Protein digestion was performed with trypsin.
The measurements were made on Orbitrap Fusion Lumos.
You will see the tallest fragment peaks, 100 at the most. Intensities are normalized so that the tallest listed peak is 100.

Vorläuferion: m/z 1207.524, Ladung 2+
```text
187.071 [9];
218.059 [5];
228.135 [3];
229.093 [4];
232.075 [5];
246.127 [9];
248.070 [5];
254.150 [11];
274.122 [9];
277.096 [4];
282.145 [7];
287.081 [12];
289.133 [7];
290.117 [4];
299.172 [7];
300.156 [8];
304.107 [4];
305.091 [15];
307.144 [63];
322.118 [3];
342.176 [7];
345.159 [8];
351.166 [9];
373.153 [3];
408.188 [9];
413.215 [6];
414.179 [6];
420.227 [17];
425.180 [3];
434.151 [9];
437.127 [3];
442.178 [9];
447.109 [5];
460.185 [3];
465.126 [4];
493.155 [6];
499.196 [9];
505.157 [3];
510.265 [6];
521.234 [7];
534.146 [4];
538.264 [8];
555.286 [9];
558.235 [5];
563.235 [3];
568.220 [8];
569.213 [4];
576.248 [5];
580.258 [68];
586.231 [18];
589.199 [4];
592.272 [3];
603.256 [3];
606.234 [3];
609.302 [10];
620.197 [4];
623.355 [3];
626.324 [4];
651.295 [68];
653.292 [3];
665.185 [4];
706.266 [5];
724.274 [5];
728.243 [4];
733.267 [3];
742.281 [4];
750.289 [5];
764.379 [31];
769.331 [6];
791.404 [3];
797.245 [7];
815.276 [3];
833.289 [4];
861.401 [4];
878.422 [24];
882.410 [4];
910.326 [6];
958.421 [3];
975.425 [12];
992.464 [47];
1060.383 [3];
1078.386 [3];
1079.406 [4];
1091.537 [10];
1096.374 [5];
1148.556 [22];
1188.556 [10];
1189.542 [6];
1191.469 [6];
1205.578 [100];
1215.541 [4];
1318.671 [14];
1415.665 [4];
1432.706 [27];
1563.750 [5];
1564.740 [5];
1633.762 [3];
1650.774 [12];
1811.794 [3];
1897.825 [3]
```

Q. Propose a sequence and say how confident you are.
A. EGIC[Carbamidomethyl]GSC[Carbamidomethyl]SMNIGGVNNLAC[Carbamidomethyl]IC[Carbamidomethyl]K
Match probability: 0.99

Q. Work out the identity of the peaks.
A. 307.144 y2, 420.227 y3, 580.258 y4, 651.295 y5, 764.379 y6, 878.422 y7, 992.464 y8, 1091.537 y9, 1148.556 y10, 1205.578 y11, 1318.671 y12, 1432.706 y13, 1563.750 y14, 1650.774 y15, 1897.825 y17, 187.071 b2, 300.156 b3, 460.185 b4, 289.133 y2-18, 290.117 y2-17, 563.235 y4-17, 861.401 y7-17, 1188.556 y11-17, 1415.665 y13-17, 1633.762 y15-17, 282.145 b3-18, 442.178 b4-18, 499.196 b5-18, 586.231 b6-18, 833.289 b8-18, 1191.469 b11-18, 218.059 internal C[Carbamidomethyl]G, 228.135 internal NI, 229.093 internal NN, 232.075 internal AC[Carbamidomethyl], 246.127 internal IC[Carbamidomethyl]-28, 248.070 internal SC[Carbamidomethyl], 274.122 internal IC[Carbamidomethyl], 287.081 internal C[Carbamidomethyl]GS-18, 299.172 internal NLA, 305.091 internal C[Carbamidomethyl]GS, 342.176 internal NNL, 345.159 internal LAC[Carbamidomethyl], 413.215 internal NNLA, 434.151 internal C[Carbamidomethyl]IC[Carbamidomethyl], 465.126 internal C[Carbamidomethyl]GSC[Carbamidomethyl], 493.155 internal C[Carbamidomethyl]SMN, 1564.740 y14 13C

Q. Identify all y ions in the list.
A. y2, y3, y4, y5, y6, y7, y8, y9, y10, y11, y12, y13, y14, y15 and y17.